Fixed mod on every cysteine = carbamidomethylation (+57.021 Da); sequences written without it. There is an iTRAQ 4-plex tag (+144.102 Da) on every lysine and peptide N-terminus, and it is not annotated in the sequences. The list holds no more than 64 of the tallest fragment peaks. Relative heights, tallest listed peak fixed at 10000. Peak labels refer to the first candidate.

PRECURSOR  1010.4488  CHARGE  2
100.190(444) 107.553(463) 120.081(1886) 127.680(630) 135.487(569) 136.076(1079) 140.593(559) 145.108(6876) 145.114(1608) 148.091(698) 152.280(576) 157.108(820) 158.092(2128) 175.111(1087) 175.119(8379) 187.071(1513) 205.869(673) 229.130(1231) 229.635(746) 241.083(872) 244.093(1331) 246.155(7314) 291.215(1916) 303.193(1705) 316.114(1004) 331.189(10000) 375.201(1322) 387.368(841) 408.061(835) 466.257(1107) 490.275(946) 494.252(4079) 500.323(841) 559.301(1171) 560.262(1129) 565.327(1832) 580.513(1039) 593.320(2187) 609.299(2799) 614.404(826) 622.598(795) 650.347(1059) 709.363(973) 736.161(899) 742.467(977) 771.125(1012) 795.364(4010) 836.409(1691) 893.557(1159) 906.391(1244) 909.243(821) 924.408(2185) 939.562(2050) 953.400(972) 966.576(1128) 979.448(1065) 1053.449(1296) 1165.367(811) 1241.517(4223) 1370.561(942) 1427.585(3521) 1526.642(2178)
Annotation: [(175.119, "y1 +R"), (246.155, "y2 +A"), (375.201, "y3 +E"), (609.299, "y5 +FS"), (795.364, "y7 +GE"), (924.408, "y8 +E"), (1053.449, "y9 +E"), (1241.517, "y11 +GM"), (1370.561, "y12 +E"), (1427.585, "y13 +G"), (1526.642, "y14 +V"), (331.189, "b1 +W"), (494.252, "b2 +Y"), (593.320, "b3 +V"), (650.347, "b4 +G"), (836.409, "b6 +EG"), (157.108, "y1-18"), (158.092, "y1-17"), (229.130, "y2-17"), (906.391, "y8-18"), (303.193, "a1"), (466.257, "a2"), (565.327, "a3"), (187.071, "int. GE"), (244.093, "int. GEG"), (316.114, "int. EEG"), (120.081, "imm F"), (136.076, "imm Y"), (145.108, "cleaved tag")]
Best match: WYVGEGMEEGEFSEAR 0.99
Mods: only the fixed ones; Molecular formula: C86[13C]3H126N21[15N]O30S; Share of listed intensity explained: 72%; Bonds covered: 13 of 15; Precursor neutral mass: 2018.883 Da; Specificity: one end was not made by the enzyme; Residues whose order the peaks leave open: G10-E11, F12-S13

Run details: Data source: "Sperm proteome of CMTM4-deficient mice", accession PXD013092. Biological source: Mus musculus. The sample: material: sperm; itraq mix: Cmtm4 knockout and wild type. Proteins were cut into peptides with trypsin. Instrument used: Q Exactive.